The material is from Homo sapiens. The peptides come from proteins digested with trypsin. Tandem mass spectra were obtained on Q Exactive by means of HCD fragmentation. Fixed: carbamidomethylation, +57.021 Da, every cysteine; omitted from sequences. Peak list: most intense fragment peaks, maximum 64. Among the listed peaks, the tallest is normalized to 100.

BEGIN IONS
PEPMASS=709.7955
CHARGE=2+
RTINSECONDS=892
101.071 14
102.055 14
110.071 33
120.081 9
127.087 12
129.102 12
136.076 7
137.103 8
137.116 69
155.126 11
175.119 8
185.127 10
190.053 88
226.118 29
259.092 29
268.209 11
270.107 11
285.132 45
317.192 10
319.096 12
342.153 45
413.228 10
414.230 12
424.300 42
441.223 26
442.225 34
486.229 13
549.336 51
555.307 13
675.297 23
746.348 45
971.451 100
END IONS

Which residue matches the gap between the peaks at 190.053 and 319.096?
It works out to 129.043, which fits glutamate (E) (residue mass 129.043).

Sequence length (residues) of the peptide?
13 residues in total.

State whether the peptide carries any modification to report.
Yes: acetylation on the N-terminus and oxidation on M1.

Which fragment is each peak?
971.451 -> y10, 190.053 -> b1, 102.055 -> Imm-E, 101.071 -> Imm-Q, 486.229 -> y10 2+, 319.096 -> b2, 317.192 -> y3, 175.119 -> y1

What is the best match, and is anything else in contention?
[Acetyl]-M[Oxidation]EEPQAGGEDAAR
Reliability: 0.99

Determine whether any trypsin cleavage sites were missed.
The peptide contains none.

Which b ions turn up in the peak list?
b1 and b2.

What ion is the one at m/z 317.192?
That peak, m/z 317.192, is y3: the last 3 residues (AAR), charge 1+.

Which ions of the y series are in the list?
y1, y3 and y10.